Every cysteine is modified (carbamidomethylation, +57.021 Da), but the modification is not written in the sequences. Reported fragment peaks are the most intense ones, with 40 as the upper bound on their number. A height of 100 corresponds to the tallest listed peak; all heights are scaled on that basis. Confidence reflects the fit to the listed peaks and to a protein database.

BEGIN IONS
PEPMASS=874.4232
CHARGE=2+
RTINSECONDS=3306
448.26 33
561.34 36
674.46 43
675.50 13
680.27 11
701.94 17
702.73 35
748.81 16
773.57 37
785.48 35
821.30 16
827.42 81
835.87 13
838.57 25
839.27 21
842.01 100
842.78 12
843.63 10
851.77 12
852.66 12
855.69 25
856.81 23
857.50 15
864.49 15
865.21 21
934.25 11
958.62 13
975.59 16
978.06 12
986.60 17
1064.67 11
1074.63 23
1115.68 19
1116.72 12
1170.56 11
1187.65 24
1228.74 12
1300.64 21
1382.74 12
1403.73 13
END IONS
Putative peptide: SGTNCLENVVILN(deam)GEK
Est. probability: 80%
Measured neutral mass: 1746.832 Da
Assignments: 448.26 -> y(4) | 561.34 -> y(5) | 674.46 -> y(6) | 773.57 -> y(7) | 986.60 -> y(9) | 1115.68 -> y(10) | 1228.74 -> y(11) | 975.59 -> b(9) | 1074.63 -> b(10) | 1187.65 -> b(11) | 1300.64 -> b(12) | 1170.56 -> b(11)-NH3 | 675.50 -> y(6) 13C | 1116.72 -> y(10) 13C

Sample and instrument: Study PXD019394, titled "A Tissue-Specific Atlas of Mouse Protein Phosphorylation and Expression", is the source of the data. The sample comes from Mus musculus. The sample: run type: fraction series; material: brain; extract: whole proteome, in-gel tryptic digest; fraction: 3. Digested with trypsin. Instrument: LTQ Orbitrap, CID. MS2 resolution: low (0.5 m/z tolerance).